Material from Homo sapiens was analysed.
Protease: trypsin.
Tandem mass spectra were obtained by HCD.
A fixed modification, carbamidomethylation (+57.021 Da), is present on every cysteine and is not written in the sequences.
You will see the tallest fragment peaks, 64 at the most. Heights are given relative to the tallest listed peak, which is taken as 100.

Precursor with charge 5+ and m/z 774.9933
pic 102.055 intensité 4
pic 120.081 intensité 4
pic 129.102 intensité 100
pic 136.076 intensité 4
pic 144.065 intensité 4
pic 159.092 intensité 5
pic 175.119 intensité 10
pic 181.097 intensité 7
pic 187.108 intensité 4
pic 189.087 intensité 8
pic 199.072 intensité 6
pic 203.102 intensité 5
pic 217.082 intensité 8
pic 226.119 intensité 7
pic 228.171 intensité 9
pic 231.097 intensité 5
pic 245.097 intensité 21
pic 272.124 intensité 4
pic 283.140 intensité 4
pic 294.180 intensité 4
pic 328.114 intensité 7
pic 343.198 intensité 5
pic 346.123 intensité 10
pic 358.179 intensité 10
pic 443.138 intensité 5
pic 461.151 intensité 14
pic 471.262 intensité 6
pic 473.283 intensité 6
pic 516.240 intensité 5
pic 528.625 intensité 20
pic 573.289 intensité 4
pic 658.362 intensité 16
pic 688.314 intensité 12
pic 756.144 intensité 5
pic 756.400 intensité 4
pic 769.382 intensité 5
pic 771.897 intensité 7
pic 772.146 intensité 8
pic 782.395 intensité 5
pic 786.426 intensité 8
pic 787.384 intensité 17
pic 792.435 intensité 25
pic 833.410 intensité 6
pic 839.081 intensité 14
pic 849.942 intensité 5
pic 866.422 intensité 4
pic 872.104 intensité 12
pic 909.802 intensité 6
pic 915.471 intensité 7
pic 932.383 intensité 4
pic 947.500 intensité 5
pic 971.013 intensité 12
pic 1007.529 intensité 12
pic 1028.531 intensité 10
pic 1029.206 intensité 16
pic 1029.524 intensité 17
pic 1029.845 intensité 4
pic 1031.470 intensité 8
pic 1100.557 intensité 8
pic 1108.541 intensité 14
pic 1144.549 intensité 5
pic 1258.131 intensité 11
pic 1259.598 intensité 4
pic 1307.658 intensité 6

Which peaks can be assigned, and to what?
175.119,y1 +R
473.283,y4 +NLA
658.362,y6 +GQ
786.426,y7 +Q
915.471,y8 +E
792.435,y14(2+)
528.625,y14(3+)
849.942,y15(2+) +D
971.013,y17(2+) +LE
1028.531,y18(2+) +D
1108.541,y19(2+) +C
1258.131,y22(2+) +GNK
839.081,y22(3+)
1307.658,y23(2+) +V
872.104,y23(3+)
909.802,y24(3+) +L
947.500,y25(3+) +I
228.171,b2 +VK
343.198,b3 +D
573.289,b5 +TE
688.314,b6 +D
787.384,b7 +V
1031.470,b9 +PM(ox)
516.240,b9(2+)
1144.549,b10 +I
866.422,b8-18
189.087,internal DT-28
199.072,internal DT-18
203.102,internal TE-28
217.082,internal DT
231.097,internal TE
245.097,internal PM(ox)
328.114,internal DTE-18
346.123,internal DTE
358.179,internal PM(ox)I
461.151,internal DTED
471.262,internal PM(ox)IL
102.055,immonium E

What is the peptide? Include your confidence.
1) VKDTEDVPM(ox)ILVGNKCDLEDERVVGKEQGQNLAR (prob. 0.99)

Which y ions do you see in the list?
y1, y4, y6, y7, y8, y14, y15, y17, y18, y19, y22, y23, y24 and y25.

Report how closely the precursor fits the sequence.
Error in ppm: +1.3 (calculated m/z 774.9923).